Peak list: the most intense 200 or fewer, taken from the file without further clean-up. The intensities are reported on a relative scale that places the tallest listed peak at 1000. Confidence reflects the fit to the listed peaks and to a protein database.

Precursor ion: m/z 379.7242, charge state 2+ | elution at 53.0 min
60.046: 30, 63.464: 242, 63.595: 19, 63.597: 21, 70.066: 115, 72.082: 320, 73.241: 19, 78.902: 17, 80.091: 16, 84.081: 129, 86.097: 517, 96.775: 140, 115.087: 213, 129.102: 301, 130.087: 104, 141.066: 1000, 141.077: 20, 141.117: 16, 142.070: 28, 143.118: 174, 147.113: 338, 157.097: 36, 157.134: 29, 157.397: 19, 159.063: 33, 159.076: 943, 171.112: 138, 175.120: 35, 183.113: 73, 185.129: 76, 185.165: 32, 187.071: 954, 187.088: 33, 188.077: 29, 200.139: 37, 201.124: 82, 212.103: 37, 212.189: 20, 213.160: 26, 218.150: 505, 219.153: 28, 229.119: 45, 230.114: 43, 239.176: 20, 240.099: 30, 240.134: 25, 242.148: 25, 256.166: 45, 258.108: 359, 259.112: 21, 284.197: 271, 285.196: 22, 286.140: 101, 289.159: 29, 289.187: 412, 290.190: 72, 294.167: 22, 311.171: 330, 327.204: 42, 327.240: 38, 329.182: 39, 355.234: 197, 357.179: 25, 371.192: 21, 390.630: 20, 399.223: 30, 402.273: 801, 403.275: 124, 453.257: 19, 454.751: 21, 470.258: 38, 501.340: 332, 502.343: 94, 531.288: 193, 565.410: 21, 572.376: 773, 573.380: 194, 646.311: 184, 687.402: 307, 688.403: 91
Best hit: ADAVLAAK
Posterior probability: 99%
PTMs: none
Elemental formula: C33H59N9O11
Theoretical neutral mass: 757.4334 Da
Share of listed intensity explained: 74%
Cleavages seen: 7 of 7
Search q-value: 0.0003
Observed mass: 757.434 Da
Stretches of unproven order: none
Interpreted peaks: 72.082 imm. V; 84.081 imm. K-NH3; 86.097 imm. L/I; 129.102 y1-H2O; 130.087 y1-NH3; 143.118 int. AV-CO; 147.113 y1; 157.134 int. LA-CO; 159.076 a2; 171.112 int. AV; 185.129 int. LA; 185.165 int. VL-CO; 187.071 b2; 188.077 b2 M+1; 200.139 y2-H2O; 201.124 y2-NH3; 213.160 int. VL; 218.150 y2; 219.153 y2 M+1; 230.114 a3; 240.099 b3-H2O; 256.166 int. LAA; 258.108 b3; 259.112 b3 M+1; 284.197 int. AVL; 285.196 int. AVL M+1; 286.140 int. DAV; 289.187 y3; 290.190 y3 M+1; 329.182 a4; 355.234 int. AVLA; 357.179 b4; 399.223 int. DAVL; 402.273 y4; 403.275 y4 M+1; 470.258 b5; 501.340 y5; 502.343 y5 M+1; 572.376 y6; 573.380 y6 M+1; 687.402 y7; 688.403 y7 M+1

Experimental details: The protein sample was treated with trypsin for digestion. Mass spectrometer: Q Exactive. Fragmentation method: HCD.